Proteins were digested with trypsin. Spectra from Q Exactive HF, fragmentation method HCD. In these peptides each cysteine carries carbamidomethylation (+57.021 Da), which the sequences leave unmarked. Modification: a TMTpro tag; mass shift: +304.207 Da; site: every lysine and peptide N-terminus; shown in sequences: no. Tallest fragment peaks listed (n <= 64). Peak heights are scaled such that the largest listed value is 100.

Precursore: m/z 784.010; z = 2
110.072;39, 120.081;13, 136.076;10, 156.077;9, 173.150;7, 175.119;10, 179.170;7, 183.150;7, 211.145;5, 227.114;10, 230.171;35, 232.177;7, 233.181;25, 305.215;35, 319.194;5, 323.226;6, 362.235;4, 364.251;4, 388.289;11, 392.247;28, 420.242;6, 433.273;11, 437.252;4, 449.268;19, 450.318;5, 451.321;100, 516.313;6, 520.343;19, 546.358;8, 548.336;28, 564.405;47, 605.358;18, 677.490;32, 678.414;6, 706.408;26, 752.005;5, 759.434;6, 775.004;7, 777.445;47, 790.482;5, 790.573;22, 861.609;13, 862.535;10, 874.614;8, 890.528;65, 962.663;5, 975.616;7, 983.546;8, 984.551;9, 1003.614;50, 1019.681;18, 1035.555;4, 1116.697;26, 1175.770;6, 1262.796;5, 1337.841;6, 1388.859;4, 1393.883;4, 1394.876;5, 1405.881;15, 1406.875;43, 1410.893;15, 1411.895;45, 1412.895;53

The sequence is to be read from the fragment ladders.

With a charge of 2+, the precursor at m/z 784.010 amounts to 1566.005 Da as a neutral molecule.

y series from the C-terminal end, starting value H2O + H+ (19.018):
y1 451.321: +432.303 = K(+304.21)
y2 564.405: +113.084 = L/I
y3 677.490: +113.085 = L/I
y4 790.573: +113.083 = L/I
y5 861.609: +71.036 = A
y6 962.663: +101.054 = T
y7 1019.681: +57.018 = G
y ion 1175.770: +156.089 = a gap consistent with R, or G + V
The last y ion falls 391.24 short of MH+, which corresponds to S with the terminal +304.21

b ladder from the N-terminus, baseline proton = 1.007:
b1 392.247: +391.240 = S with the terminal +304.21
b2 449.268: +57.021 = G
b3 548.336: +99.068 = V
b4 605.358: +57.022 = G
b5 706.408: +101.050 = T
b6 777.445: +71.037 = A
b7 890.528: +113.083 = L/I
b8 1003.614: +113.086 = L/I
b9 1116.697: +113.083 = L/I
From the last b ion to the whole peptide (MH+ - H2O): 432.31 = K(+304.21)

Result: SGVGTALLLK, 1566.000 Da (calculated). These steps cannot tell L from I.

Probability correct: 99%
Fragment ions:
m/z 305.215: tag ion
m/z 364.251: a1
m/z 392.247: b1
m/z 449.268: b2
m/z 451.321: y1
m/z 520.343: a3
m/z 548.336: b3
m/z 564.405: y2
m/z 605.358: b4
m/z 677.490: y3
m/z 678.414: a5
m/z 706.408: b5
m/z 759.434: b6-18
m/z 775.004: precursor-18^2+
m/z 777.445: b6
m/z 790.573: y4
m/z 861.609: y5
m/z 862.535: a7
m/z 890.528: b7
m/z 962.663: y6
m/z 975.616: a8
m/z 1003.614: b8
m/z 1019.681: y7
m/z 1116.697: b9
m/z 1175.770: y9